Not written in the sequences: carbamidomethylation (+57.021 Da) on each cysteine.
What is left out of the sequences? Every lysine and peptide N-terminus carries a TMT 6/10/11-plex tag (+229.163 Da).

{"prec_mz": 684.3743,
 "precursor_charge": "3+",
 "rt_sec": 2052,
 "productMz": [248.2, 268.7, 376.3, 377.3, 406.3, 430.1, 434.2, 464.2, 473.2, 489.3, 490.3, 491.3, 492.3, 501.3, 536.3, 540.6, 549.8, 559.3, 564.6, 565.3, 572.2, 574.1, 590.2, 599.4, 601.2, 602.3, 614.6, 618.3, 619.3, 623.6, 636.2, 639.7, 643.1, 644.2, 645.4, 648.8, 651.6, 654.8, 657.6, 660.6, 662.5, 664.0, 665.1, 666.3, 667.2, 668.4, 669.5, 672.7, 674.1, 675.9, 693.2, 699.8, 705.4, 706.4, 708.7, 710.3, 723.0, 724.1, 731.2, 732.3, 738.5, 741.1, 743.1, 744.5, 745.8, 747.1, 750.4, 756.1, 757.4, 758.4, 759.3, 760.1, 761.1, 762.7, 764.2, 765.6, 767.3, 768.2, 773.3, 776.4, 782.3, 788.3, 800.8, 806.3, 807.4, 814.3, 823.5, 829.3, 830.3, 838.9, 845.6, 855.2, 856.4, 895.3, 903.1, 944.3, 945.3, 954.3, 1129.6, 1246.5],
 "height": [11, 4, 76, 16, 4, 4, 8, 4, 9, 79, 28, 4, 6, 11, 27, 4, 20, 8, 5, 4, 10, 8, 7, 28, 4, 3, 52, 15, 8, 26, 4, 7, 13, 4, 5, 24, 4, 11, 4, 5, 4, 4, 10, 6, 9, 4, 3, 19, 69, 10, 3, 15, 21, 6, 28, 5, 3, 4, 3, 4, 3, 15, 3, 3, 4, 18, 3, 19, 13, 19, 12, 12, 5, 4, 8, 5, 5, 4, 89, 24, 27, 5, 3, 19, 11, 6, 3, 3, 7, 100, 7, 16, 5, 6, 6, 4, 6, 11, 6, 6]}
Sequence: DNWISVDSVTSEIK
How sure: confident
Alternatives: none
Modified residues: only the fixed ones | Intensity explained: 52% | Backbone bonds with an ion: 8 of 13 | Species: Homo sapiens | Measured neutral mass: 2050.101 Da | Order not shown by the fragments: D1-W3, S5-S8
Matched peaks:
376.3,y1
489.3,y2
618.3,y3
705.4,y4
806.3,y5
645.4,b3
758.4,b4
574.1,b8++
623.6,b9++
674.1,b10++
782.3,b12++
838.9,b13++
614.6,b9-H2O++
773.3,b12-H2O++ or b12-NH3++
377.3,y1 M+1
490.3,y2 M+1
619.3,y3 M+1
706.4,y4 M+1
759.3,b4 M+1
807.4,y5 M+1

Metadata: Source species: Homo sapiens. The study maps proteins near the angiotensin II type 1 receptor (AT1R) after stimulation with six ligands of different bias (full agonist, partial agonist, G protein-biased and beta-arrestin-biased agonists) at 90 s, 10 min and 60 min, using APEX peroxidase proximity labeling in receptor-overexpressing cells. Biotinylated proteins were enriched and quantified by multiplexed TMT proteomics, with four independent experiments per time point. Sample details: material: cells (streptavidin-enriched proximity-labeled proteins); genotype: doxycycline-inducible AT1R-APEX overexpression; extract: biotin-streptavidin enrichment; method: TMT multiplexed labeling, Orbitrap. Digestion of the proteins employed trypsin. For these spectra the fragmentation method was CID. Fragment tolerance: 0.5 m/z.